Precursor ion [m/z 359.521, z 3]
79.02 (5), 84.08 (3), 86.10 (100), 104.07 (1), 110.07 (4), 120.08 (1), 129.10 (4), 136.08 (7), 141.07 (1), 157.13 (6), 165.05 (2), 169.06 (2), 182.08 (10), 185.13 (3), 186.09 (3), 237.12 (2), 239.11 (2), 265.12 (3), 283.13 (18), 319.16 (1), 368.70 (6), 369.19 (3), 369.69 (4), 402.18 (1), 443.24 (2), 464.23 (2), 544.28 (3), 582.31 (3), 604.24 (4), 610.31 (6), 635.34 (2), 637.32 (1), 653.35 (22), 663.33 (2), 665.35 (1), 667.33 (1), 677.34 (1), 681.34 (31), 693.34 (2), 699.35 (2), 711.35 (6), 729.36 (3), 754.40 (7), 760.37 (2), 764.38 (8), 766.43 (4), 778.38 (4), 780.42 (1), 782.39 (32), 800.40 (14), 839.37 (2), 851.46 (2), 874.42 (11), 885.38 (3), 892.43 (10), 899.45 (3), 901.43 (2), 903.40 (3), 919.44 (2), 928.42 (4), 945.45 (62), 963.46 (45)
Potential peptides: {"IANTRTHTY": "99%"}
Mods: none
Elemental formula: C46H73N15O15
Theoretical neutral mass: 1075.5411 Da
Cleavages seen: 6 of 8
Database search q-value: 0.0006
From protein: DNA-directed RNA polymerase II subunit RPB2 (POLR2B, P30876)
Position in protein: 1127-1135
Species: Homo sapiens
Order taken from the database: R5-H7
Labelled peaks: 182.08 y(1)+; 283.13 y(2)+; 677.34 y(5)+; 778.38 y(6)+; 892.43 y(7)+; 963.46 y(8)+; 185.13 b(2)+; 265.12 y(2)-H2O+; 402.18 y(3)-H2O+; 760.37 y(6)-H2O+; 874.42 y(7)-H2O+; 945.45 y(8)-H2O+; 157.13 a(2)+; 186.09 int AN; 239.11 int TH; 443.24 int ANTR; 86.10 immonium L/I; 110.07 immonium H; 136.08 immonium Y

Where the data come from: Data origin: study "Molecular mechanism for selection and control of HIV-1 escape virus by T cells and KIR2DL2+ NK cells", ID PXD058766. Species listed for the study: Homo sapiens and Human immunodeficiency virus 1. Sample conditions: strain: CD4.221-C*12:02; material: B lymphoblastoid cells; treatment: HIV-1 NL4-3 PolV472A infection; genotype: virus Pol V472A mutant; time: 3 days post infection; extract: HLA class I peptides (W6/32 immunoprecipitation); fraction: even fraction pool. Take into account that no protease digestion was applied to these peptides. Data acquired on Q Exactive HF.